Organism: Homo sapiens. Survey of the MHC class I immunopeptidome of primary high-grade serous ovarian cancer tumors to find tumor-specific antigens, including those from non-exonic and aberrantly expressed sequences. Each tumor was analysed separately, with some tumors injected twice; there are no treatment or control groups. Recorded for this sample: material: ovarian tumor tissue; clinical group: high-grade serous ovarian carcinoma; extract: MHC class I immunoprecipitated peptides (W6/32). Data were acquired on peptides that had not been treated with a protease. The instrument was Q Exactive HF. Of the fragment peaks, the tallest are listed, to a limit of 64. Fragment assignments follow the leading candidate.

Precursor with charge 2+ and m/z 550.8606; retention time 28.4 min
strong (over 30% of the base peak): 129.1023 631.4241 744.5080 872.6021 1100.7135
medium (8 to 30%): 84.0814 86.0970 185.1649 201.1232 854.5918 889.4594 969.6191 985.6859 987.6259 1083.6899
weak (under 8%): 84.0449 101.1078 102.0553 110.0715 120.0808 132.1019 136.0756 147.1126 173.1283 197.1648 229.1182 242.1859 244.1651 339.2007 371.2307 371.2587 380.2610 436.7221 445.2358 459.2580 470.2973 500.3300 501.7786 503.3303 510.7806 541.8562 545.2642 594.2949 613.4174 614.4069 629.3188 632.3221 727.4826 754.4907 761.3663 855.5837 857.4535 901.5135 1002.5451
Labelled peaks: 84.08 (Imm-K-NH3); 86.10 (Imm-L/I); 101.11 (Imm-K); 132.10 (y1); 201.12 (a2); 229.12 (b2); 242.19 (y2-H2O); 339.20 (b3-H2O); 470.30 (b4); 500.33 (int. KRSK); 503.33 (y4); 541.86 (precursor-H2O²⁺); 613.42 (y5-H2O); 631.42 (y5); 727.48 (y6-NH3); 744.51 (y6); 754.49 (b6); 854.59 (y7-H2O); 855.58 (y7-NH3); 872.60 (y7); 969.62 (b8); 985.69 (y8); 1100.71 (precursor)
Hits: {"DLKIKRSKL": "99%"}
Modified residues: none; Molecular formula: C49H93N15O13; Theoretical neutral mass: 1099.7077 Da; Precursor error: -1.0 ppm; Bond coverage: 7 of 8; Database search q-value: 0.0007; Protein match: Activating signal cointegrator 1 complex subunit 3 (ASCC3, Q8N3C0); Organism: Homo sapiens; Precursor neutral mass: 1099.707 Da